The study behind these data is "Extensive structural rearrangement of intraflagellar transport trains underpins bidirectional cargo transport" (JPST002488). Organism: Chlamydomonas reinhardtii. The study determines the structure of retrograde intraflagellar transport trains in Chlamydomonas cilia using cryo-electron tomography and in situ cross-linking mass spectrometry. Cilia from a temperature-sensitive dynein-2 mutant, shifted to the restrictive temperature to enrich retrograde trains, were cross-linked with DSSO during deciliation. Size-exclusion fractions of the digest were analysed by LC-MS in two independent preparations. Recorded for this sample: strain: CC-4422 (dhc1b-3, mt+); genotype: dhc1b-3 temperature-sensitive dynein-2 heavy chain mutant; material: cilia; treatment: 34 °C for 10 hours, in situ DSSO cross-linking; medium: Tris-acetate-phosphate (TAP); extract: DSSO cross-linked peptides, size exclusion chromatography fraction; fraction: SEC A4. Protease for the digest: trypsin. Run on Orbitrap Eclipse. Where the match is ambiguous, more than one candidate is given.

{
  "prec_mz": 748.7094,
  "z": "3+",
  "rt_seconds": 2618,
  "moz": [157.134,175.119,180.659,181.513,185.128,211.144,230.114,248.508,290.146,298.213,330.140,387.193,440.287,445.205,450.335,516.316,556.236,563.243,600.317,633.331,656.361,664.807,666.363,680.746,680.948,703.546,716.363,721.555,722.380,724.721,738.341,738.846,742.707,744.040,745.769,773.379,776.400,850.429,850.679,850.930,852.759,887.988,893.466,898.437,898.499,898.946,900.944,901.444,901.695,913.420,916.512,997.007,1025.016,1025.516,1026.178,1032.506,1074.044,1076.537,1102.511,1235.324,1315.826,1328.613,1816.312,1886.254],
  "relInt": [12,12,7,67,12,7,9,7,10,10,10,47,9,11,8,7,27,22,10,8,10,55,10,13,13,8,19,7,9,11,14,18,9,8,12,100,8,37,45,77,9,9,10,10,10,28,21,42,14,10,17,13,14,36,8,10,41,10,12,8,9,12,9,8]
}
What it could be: {"ALLAADTLFPEGSGQPLSADDR": "99%"}
Modifications: none
Formula: C97H154N26O35
Theoretical neutral mass: 2243.1070 Da
Precursor mass error: -0.3 ppm
Bond coverage: 12 of 21
Source protein: Flagellar radial spoke protein 2 (RSP2, Q6UBQ3)
Order not fixed by the main ion series: A1-L2, D6-T7, P10-E11, G12-G14, P16-L17, S18-D20
Annotation:
175.119 → y1
290.146 → y2
563.243 → y5
773.379 → y7
387.193 → y7²⁺
901.444 → y8
1102.511 → y11
1328.613 → y13
664.807 → y13²⁺
738.341 → y14²⁺
185.128 → b2
298.213 → b3
440.287 → b5
656.361 → b7
916.512 → b9
898.499 → b9-H2O
157.134 → a2
742.707 → precursor-H2O³⁺
330.140 → GSGQ internal
556.236 → PEGSGQ internal
738.846 → y14²⁺ 13C